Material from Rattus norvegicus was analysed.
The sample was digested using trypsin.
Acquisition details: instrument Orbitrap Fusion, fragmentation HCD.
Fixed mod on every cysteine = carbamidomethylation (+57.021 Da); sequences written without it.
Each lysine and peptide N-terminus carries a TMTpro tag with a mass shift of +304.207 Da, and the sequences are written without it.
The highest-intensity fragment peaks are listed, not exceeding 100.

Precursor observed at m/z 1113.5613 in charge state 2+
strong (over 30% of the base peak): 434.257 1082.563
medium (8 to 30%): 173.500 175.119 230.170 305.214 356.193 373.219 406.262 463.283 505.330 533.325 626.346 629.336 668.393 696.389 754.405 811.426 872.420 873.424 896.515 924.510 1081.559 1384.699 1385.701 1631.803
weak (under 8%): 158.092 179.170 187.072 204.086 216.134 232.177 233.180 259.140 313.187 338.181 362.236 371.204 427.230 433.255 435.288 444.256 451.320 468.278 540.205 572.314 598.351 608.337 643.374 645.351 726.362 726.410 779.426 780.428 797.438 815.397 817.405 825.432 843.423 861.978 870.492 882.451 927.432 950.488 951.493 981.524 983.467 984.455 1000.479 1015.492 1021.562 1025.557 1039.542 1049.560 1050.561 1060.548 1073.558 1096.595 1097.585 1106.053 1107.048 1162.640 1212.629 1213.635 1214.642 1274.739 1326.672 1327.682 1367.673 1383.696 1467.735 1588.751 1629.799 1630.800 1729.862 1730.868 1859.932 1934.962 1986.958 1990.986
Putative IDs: {"EVYM(+15.99)GNVIQGGEGQAPTR": "99%"}
Modifications: oxidation on M4 | Chemical formula: C88[13C]7H153N25[15N]2O32S | Precursor error: +0.4 ppm | Intensity explained: 41% | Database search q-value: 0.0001 | Source protein: Acetyl-CoA acetyltransferase, mitochondrial (Acat1, P17764) | Position in protein: 85-102 | Order not shown by the fragments: V7-I8, G11-E12, P16-T17
Fragment ions: 158.092 y1-NH3+, 175.119 y1+, 259.140 y2-NH3+, 305.214 cleaved tag, 356.193 y3-NH3+, 373.219 y3+, 406.262 a1+, 427.230 y4-NH3+, 434.257 b1+, 444.256 y4+, 505.330 a2+, 533.325 b2+, 572.314 y5+, 629.336 y6+, 668.393 a3+, 696.389 b3+, 779.426 b4-CH4SO+, 815.397 y8+, 843.423 b4+, 872.420 y9+, 950.488 b6-CH4SO+, 951.493 b6-CH4SO+ M+1, 1000.479 y10+, 1049.560 b7-CH4SO+, 1081.559 precursor-CH4SO++, 1162.640 b8-CH4SO+, 1212.629 y12+, 1213.635 y12+ M+1, 1214.642 y12+ M+2, 1326.672 y13+, 1327.682 y13+ M+1, 1383.696 y14+, 1629.799 y16-CH4SO+